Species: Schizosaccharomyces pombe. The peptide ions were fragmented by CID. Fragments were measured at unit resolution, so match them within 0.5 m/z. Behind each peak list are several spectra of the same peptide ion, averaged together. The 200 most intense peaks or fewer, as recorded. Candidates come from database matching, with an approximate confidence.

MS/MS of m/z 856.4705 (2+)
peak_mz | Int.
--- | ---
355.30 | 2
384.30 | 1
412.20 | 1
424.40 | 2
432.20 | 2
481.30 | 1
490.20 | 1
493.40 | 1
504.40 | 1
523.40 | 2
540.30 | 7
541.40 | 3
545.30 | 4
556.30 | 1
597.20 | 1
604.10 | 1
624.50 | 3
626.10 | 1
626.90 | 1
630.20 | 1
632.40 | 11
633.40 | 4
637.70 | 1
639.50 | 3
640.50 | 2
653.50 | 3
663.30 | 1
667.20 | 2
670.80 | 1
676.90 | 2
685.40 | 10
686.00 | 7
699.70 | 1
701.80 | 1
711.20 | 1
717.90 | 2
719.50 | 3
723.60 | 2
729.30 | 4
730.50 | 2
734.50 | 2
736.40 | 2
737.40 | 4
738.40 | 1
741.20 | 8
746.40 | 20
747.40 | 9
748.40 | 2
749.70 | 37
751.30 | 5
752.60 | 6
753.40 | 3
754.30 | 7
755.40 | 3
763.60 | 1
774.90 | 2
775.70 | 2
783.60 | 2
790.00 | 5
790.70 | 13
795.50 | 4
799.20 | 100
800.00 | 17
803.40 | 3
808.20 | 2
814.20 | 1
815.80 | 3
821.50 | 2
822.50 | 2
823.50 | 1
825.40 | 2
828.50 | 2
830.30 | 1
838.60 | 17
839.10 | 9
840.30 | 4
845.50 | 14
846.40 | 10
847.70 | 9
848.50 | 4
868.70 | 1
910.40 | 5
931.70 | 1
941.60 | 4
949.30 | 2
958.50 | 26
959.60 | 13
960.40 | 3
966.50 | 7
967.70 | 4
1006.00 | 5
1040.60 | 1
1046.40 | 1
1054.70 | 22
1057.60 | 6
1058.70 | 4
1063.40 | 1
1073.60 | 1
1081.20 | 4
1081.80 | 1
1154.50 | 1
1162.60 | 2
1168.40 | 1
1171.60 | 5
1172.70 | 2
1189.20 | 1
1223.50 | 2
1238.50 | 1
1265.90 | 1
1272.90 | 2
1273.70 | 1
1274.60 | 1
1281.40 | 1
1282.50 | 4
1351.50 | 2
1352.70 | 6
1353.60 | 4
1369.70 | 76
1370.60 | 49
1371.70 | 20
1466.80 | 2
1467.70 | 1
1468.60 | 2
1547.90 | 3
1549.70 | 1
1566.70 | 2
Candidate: DVKPTNVLVNSNGQVK
Match confidence: 99%
PTMs: none
Molecular formula: C73H126N22O25
Theoretical neutral mass: 1710.9264 Da
Matched intensity: 60%
Bond coverage: 11 of 15
Order taken from the database: P4-T5, N12-Q14, V15-K16
Identified fragments:
523.40 → b5-H2O
545.30 → y5
632.40 → y6
633.40 → y6 iso1
685.40 → y13++
729.30 → y7-NH3
736.40 → b7-H2O
737.40 → b7-NH3
738.40 → b7-NH3 iso1
746.40 → y7
747.40 → y7 iso1
749.70 → y14++
754.30 → b7
755.40 → b7 iso1
799.20 → y15++
828.50 → y8-NH3
845.50 → y8
847.70 → precursor-H2O++
958.50 → y9
959.60 → y9 iso1
966.50 → b9
1057.60 → y10
1058.70 → y10 iso1
1171.60 → y11
1172.70 → y11 iso1
1352.70 → y13-NH3
1353.60 → y13-NH3 iso1
1369.70 → y13
1370.60 → y13 iso1
1466.80 → b14
1467.70 → b14 iso1
1547.90 → b15-H2O